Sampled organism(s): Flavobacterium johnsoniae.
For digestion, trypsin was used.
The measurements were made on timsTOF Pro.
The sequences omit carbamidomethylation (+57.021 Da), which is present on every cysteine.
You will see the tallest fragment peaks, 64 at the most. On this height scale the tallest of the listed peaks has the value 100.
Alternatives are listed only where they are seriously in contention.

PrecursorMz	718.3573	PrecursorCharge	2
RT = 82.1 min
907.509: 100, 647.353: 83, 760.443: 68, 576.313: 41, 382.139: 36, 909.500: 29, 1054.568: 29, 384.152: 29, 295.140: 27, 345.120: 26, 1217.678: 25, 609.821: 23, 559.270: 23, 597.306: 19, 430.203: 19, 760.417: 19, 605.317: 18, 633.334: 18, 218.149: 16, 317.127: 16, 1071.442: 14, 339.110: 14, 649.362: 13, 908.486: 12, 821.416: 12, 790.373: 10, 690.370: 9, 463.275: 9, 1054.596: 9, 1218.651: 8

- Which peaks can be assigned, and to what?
    218.149 y2
  317.127 int(ANM)
  382.139 b3
  576.313 y5
  647.353 y6
  760.443 y7
  907.509 y8
  1054.568 y9

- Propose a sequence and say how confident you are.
  SMYFFLANMLAK - confident, 99%

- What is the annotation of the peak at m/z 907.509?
  The ion y8 gives the peak at m/z 907.509; it corresponds to the last 8 residues (FLANMLAK), charge 1+.